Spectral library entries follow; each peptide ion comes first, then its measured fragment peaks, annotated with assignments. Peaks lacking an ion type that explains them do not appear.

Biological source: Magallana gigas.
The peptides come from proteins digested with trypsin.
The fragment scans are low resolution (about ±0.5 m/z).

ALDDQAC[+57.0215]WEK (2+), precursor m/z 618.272
pico 185.12 intens. 9 <b2>
pico 300.15 intens. 11 <b3>
pico 415.21 intens. 12 <b4>
pico 462.21 intens. 24 <y3>
pico 526.25 intens. 36 <y8++>
pico 543.18 intens. 20 <b5>
pico 605.17 intens. 11 <y4-NH3>
pico 609.05 intens. 100 <p-H2O++>
pico 693.22 intens. 45 <y5>
pico 694.28 intens. 19 <y5 M+1>
pico 774.27 intens. 10 <b7>
pico 804.25 intens. 22 <y6-NH3>
pico 936.26 intens. 28 <y7>
pico 937.35 intens. 9 <y7 M+1>
pico 960.33 intens. 10 <b8>
pico 1051.34 intens. 69 <y8>
pico 1052.33 intens. 36 <y8 M+1>
pico 1089.35 intens. 13 <b9>
Certainty: firm, 99%

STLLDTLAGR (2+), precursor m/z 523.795
pico 189.02 intens. 4 <b2>
pico 232.17 intens. 12 <y2>
pico 284.21 intens. 17 <b3-H2O>
pico 302.21 intens. 10 <b3>
pico 303.24 intens. 19 <y3>
pico 387.33 intens. 6 <a4>
pico 397.29 intens. 3 <b4-H2O>
pico 415.27 intens. 19 <b4>
pico 429.89 intens. 20 <y8++>
pico 514.79 intens. 100 <p-H2O++>
pico 517.15 intens. 20 <y5>
pico 613.31 intens. 3 <b6-H2O>
pico 631.37 intens. 7 <b6>
pico 632.30 intens. 59 <y6>
pico 633.30 intens. 6 <y6 M+1>
pico 726.40 intens. 7 <b7-H2O>
pico 744.33 intens. 11 <b7>
pico 745.38 intens. 36 <y7>
pico 746.36 intens. 9 <y7 M+1>
pico 797.39 intens. 5 <b8-H2O>
pico 815.40 intens. 12 <b8>
pico 858.42 intens. 24 <y8>
pico 859.39 intens. 5 <y8 M+1>
Certainty: firm, 99%

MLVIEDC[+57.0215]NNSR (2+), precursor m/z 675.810
pico 217.11 intens. 18 <a2>
pico 245.14 intens. 25 <b2>
pico 344.26 intens. 42 <b3>
pico 457.29 intens. 15 <b4>
pico 490.24 intens. 14 <y4>
pico 553.85 intens. 65 <y9++>
pico 586.29 intens. 21 <b5>
pico 610.50 intens. 14 <y10++>
pico 650.27 intens. 28 <y5>
pico 651.36 intens. 15 <y5 M+1>
pico 765.28 intens. 54 <y6>
pico 894.30 intens. 100 <y7>
pico 895.31 intens. 34 <y7 M+1>
pico 1007.33 intens. 97 <y8>
pico 1008.33 intens. 30 <y8 M+1>
pico 1106.37 intens. 38 <y9>
pico 1107.41 intens. 24 <y9 M+1>
Certainty: firm, 99%

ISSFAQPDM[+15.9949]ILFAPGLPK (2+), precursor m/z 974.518
pico 511.24 intens. 31 <y5>
pico 512.32 intens. 8 <y5 M+1>
pico 582.36 intens. 23 <y6>
pico 616.32 intens. 9 <b6-H2O>
pico 634.36 intens. 12 <b6>
pico 714.37 intens. 6 <b7-NH3>
pico 729.48 intens. 10 <y7>
pico 757.63 intens. 8 <y14++>
pico 831.23 intens. 10 <y15++>
pico 842.51 intens. 9 <y8>
pico 874.52 intens. 13 <y16++>
pico 965.60 intens. 11 <p-H2O++>
pico 1219.65 intens. 8 <b11>
pico 1314.65 intens. 100 <y12>
pico 1315.69 intens. 60 <y12 M+1>
pico 1366.60 intens. 9 <b12>
pico 1367.60 intens. 9 <b12 M+1>
pico 1437.78 intens. 16 <b13>
pico 1438.77 intens. 11 <b13 M+1>
pico 1442.78 intens. 13 <y13>
pico 1443.68 intens. 9 <y13 M+1>
pico 1704.82 intens. 6 <b16>
pico 1705.86 intens. 6 <b16 M+1>
Certainty: firm, 99%